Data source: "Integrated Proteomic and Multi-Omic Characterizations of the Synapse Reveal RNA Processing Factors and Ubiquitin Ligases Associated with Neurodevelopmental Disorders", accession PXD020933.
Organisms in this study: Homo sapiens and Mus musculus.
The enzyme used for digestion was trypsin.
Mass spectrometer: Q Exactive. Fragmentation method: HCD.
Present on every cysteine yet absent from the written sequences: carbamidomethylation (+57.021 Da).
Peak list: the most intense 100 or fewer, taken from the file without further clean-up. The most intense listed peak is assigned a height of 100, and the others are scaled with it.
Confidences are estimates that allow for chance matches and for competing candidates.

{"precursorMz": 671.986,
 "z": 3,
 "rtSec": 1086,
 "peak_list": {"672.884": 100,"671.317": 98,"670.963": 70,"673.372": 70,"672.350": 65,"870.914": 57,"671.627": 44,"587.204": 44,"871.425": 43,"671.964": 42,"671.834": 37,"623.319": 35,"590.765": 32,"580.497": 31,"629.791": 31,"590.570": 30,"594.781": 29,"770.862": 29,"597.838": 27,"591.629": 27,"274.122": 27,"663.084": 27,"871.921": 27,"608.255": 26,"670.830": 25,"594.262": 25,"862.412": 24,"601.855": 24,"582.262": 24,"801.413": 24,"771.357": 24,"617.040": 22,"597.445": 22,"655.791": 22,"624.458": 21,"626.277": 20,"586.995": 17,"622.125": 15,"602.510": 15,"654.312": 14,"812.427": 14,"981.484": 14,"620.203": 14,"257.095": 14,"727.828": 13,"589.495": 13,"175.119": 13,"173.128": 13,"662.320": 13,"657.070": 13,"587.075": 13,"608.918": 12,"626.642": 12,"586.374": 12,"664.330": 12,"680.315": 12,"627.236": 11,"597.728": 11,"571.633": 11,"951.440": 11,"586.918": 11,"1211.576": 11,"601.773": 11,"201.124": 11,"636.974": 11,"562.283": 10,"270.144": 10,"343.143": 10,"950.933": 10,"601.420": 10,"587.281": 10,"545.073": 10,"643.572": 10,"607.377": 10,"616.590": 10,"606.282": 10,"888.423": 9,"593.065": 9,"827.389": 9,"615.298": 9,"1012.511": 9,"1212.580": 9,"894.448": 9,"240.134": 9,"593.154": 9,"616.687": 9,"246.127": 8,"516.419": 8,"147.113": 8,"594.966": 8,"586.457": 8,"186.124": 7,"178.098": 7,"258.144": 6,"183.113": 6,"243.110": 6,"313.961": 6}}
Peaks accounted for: 147.113 = y1 +K; 894.448 = y8; 981.484 = y9 +S; 1211.576 = y11 +TE; 606.282 = y11++; 770.862 = y14++ +SNQ; 827.389 = y15++ +L; 870.914 = y16++ +S; 950.933 = y17++ +C; 274.122 = b2 +LC; 862.412 = y16-NH3++; 343.143 = b3-H2O; 246.127 = a2; 771.357 = y14++ isotope; 951.440 = y17++ isotope; 1212.580 = y11 isotope
Leading candidate: LCSLSNQTESSSSEKQTK
Est. probability: 90%
PTMs: only the fixed ones; Calculated mass: 2012.9321 Da; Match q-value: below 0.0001; From protein: Probable E3 ubiquitin-protein ligase HECTD4 (HECTD4, Q9Y4D8); Residues: 1298-1315; Taxon: Homo sapiens; Measured neutral mass: 2012.936 Da